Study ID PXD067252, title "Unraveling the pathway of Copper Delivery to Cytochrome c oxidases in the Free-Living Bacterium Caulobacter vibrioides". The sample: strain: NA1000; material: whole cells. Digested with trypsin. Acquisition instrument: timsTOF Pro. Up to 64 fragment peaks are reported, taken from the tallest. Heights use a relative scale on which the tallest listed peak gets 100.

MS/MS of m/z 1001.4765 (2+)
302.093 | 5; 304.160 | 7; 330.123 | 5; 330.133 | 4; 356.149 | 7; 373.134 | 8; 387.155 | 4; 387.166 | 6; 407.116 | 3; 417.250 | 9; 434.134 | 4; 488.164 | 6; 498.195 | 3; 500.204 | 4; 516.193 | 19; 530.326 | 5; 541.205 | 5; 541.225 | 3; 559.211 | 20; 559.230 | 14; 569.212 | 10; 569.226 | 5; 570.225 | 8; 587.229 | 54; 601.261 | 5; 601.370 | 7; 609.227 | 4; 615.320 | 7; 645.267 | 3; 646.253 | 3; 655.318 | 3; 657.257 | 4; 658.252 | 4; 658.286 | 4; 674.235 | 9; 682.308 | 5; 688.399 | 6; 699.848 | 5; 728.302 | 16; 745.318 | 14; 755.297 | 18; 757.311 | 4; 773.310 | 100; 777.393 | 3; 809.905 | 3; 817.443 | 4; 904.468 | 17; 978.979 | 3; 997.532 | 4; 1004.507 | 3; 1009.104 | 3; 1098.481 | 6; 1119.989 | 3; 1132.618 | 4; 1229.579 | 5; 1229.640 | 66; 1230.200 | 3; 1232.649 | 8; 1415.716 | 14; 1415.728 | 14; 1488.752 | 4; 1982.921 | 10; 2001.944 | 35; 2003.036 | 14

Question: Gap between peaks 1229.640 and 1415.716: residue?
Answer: Observed difference: 186.076. Matching residue: tryptophan (W). Residue mass: 186.079.

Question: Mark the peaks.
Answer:
| m/z | ion |
|---|---|
| 304.160 | y2 |
| 330.133 | b3 |
| 373.134 | internal DGEA |
| 387.155 | b4 |
| 387.166 | internal EAW |
| 417.250 | y3 |
| 516.193 | b5 |
| 530.326 | y4 |
| 569.226 | b6-H2O |
| 587.229 | b6 |
| 601.370 | y5 |
| 615.320 | y11++ |
| 688.399 | y6 |
| 699.848 | y12-NH3++ |
| 745.318 | a7 |
| 755.297 | b7-H2O |
| 773.310 | b7 |
| 817.443 | y7 |
| 904.468 | y8 |
| 1098.481 | b10 |
| 1229.640 | y11 |
| 1415.716 | y12 |
| 2001.944 | p |

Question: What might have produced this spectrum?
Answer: DVDGEAWPDLSESALIER, high, 99%